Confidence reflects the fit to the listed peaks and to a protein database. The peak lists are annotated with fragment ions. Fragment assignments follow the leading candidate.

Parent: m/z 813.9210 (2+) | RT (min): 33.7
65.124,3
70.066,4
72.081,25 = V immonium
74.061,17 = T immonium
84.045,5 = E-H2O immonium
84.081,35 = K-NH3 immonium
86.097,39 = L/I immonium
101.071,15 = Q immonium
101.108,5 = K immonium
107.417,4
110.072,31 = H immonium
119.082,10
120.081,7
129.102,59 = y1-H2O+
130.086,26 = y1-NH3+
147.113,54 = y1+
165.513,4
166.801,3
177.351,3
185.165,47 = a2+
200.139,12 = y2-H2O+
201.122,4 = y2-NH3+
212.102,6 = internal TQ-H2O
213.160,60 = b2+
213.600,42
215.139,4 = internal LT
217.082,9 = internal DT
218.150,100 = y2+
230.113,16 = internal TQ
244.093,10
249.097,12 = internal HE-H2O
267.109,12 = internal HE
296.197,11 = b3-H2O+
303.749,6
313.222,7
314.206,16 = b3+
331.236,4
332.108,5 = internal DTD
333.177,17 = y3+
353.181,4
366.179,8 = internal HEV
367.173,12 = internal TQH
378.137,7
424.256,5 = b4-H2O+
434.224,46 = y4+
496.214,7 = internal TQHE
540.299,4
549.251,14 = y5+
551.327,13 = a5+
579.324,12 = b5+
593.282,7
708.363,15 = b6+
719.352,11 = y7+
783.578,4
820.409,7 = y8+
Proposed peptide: VLTQHEVTGIDTDAK
Est. probability: 99%
Not ruled out: none found
Formula: C69H115N19O26; Monoisotopic mass: 1625.8261 Da; Precursor error: +0.8 ppm; Share of listed intensity explained: 86%; Stretches of unproven order: V1-L2, Q4-H5, G9-I10

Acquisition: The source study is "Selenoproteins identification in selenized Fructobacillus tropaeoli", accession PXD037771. Organism of origin: Fructobacillus tropaeoli. Cell-free extract separated by SEC (Superdex 200) with ICP-MS detection of Se; main peak collected, reduced (DTT), alkylated (iodoacetamide), trypsin digested on filter; nanoLC C18 90 min gradient, Q Exactive HF MS/MS. Conditions of this sample: strain: CRL 2034; material: cell-free extract; medium: MRSf; time: 24 h growth; extract: size-exclusion chromatography selenium peak fraction, trypsin digest. Digestion protease: trypsin. Instrument: Q Exactive HF; fragmentation: HCD.